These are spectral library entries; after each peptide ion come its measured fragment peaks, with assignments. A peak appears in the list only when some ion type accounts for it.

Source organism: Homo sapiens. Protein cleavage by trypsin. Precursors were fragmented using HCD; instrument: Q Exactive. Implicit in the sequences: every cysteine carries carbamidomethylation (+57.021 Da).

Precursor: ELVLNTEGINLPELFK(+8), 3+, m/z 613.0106
102.055=310 a1
120.081=98 imm F
137.116=109 y1-H2O
143.118=242 GI-CO internal
155.127=175 y1
171.112=62 GI internal
183.149=61 LP-CO internal
185.165=81 LV-CO internal
187.071=62 EG internal
198.087=60 NT-H2O internal
199.107=86 PE-CO internal
200.139=193 LN-CO internal
211.143=48 LP internal
213.086=48 TE-H2O internal
213.160=66 LV internal
215.138=361 a2
216.098=172 NT internal
225.123=87 b2-H2O
227.102=420 PE internal
228.134=212 LN internal
231.097=57 TE internal
243.133=355 b2
285.156=108 GIN internal
302.195=219 y2
311.170=71 LNT-H2O internal
321.190=133 y5++
324.192=144 b3-H2O
329.180=58 LNT internal
340.186=460 LPE internal
342.201=196 b3
402.161=49 NTEG internal
415.279=202 y3
437.275=50 b4-H2O
487.253=117 PELF internal
544.320=86 y4
641.373=999 y5
652.363=76 b6-H2O
754.458=158 y6
838.423=63 b8-H2O
839.419=82 b8-NH3
851.469=84 y7-NH3
868.500=299 y7
1038.613=133 y9
Confidence in the match: near certain

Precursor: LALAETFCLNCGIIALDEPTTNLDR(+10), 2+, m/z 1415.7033
120.081=129 imm F
157.133=107 a2
185.127=717 b2
201.087=96 AE internal
256.165=117 ALA internal
298.212=222 b3
300.153=155 y2
314.170=95 LAE internal
341.255=39 a4
369.248=37 b4
385.207=90 ALAE internal
413.237=119 y3
498.289=102 b5
527.276=147 y4
599.337=46 b6
628.323=58 y5
728.404=33 b7-H2O
826.426=999 y7
906.436=36 b8
937.453=98 y8-H2O
955.466=475 y8
1070.493=427 y9
1116.534=35 y19++
1183.584=249 y10
1254.620=499 y11
1367.700=318 y12
Confidence in the match: near certain